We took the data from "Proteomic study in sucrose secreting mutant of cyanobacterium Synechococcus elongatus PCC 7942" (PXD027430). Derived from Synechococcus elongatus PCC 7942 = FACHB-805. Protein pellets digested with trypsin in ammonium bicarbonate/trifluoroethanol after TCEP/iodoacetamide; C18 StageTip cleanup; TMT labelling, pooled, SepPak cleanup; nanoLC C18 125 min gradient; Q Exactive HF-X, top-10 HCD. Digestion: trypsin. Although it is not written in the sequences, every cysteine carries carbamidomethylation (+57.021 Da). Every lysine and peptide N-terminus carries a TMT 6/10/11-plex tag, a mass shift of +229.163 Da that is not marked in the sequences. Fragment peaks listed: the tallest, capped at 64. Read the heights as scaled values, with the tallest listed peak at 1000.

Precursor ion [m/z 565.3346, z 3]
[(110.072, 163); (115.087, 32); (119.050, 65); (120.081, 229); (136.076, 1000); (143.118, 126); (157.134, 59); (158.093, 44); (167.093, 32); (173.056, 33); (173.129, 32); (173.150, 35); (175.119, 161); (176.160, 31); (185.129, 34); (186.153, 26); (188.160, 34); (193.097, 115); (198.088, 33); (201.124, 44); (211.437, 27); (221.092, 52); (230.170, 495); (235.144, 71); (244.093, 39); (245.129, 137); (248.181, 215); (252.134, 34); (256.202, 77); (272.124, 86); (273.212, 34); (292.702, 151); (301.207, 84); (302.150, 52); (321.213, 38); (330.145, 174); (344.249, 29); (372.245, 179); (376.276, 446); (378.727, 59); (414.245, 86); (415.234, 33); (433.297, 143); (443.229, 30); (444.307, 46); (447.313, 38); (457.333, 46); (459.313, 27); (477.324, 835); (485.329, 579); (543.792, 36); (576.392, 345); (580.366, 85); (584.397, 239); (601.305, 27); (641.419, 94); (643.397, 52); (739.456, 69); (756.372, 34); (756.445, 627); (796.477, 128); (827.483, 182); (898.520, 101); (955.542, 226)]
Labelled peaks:
Y immonium	136.076
internal AL-CO	157.134
internal GD	173.056
internal VT-CO	173.129
internal AL	185.129
internal GY-CO	193.097
internal VT	201.124
internal GY	221.092
intact tag	230.170
internal GDA	244.093
internal VGD	272.124
a1	273.212
b1	301.207
a2	344.249
b2	372.245
y1	376.276
a3	457.333
y2-H2O	459.313
y2	477.324
b3	485.329
y3	576.392
b4	584.397
b5	641.419
y4	739.456
b6	756.445
y5	796.477
b7	827.483
b8	898.520
b9	955.542
Shortlist:
1. AALVGDAAGYVTK: 99%
Formula: C71[13C]8H130N16[15N]2O22 | Error: +0.2 ppm | Share of listed intensity explained: 70% | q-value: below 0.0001 | Protein's organism: Synechococcus elongatus | Residues the ladder does not order: none